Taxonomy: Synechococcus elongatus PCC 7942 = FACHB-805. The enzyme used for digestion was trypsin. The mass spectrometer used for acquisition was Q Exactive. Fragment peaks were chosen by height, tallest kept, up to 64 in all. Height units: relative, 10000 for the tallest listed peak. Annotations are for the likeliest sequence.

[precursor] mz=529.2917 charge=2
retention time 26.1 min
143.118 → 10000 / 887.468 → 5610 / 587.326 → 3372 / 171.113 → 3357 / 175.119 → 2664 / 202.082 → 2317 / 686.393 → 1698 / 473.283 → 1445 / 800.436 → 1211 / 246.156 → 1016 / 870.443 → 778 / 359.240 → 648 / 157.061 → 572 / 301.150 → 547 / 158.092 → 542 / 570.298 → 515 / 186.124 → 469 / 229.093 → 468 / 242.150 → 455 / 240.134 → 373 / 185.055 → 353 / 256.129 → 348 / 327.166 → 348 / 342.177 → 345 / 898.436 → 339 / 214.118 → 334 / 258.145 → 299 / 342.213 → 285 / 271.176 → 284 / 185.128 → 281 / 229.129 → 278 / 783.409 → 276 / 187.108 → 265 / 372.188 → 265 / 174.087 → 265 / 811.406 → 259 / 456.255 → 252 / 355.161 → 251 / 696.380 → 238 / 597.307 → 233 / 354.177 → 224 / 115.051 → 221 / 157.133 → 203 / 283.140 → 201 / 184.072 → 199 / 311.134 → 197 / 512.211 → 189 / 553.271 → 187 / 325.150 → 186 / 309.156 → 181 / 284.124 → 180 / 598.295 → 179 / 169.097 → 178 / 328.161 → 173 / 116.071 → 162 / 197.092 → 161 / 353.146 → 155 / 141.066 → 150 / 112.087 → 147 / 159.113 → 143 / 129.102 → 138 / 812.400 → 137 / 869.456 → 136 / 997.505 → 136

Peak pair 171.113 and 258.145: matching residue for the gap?
Taking the difference yields 87.032, in agreement with serine (S), residue mass 87.032.

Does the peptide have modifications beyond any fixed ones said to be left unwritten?
Nope.

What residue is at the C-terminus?
Arginine (R)

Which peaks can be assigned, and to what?
y1: 175.119
y2: 246.156
y3: 359.240
y4: 473.283
y5: 587.326
y6: 686.393
y7: 800.436
y8: 887.468
b2: 171.113
b3: 258.145
b4: 372.188
y1-NH3: 158.092
y2-NH3: 229.129
y3-NH3: 342.213
y4-NH3: 456.255
y5-NH3: 570.298
y7-NH3: 783.409
y8-H2O: 869.456
y8-NH3: 870.443
b3-H2O: 240.134
b4-H2O: 354.177
b4-NH3: 355.161
a2: 143.118
int(LA-CO): 157.133
int(VS-CO): 159.113
int(VS-H2O): 169.097
int(SN-CO): 174.087
int(SN-H2O): 184.072
int(LA): 185.128
int(NV-CO): 186.124
int(VS): 187.108
int(SN): 202.082
int(NV): 214.118
int(NN): 229.093
int(VSN-H2O): 283.140
int(VSN): 301.150
int(NVN): 328.161
int(NNL): 342.177
R-NH3 immonium: 112.087

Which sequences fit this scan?
AVSNVNNLAR (prob. 99%)

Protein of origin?
Outer membrane efflux protein (Synpcc7942_1761, Q31MC8), residues 564 to 573; the same sequence is also encoded elsewhere (other genes: 1).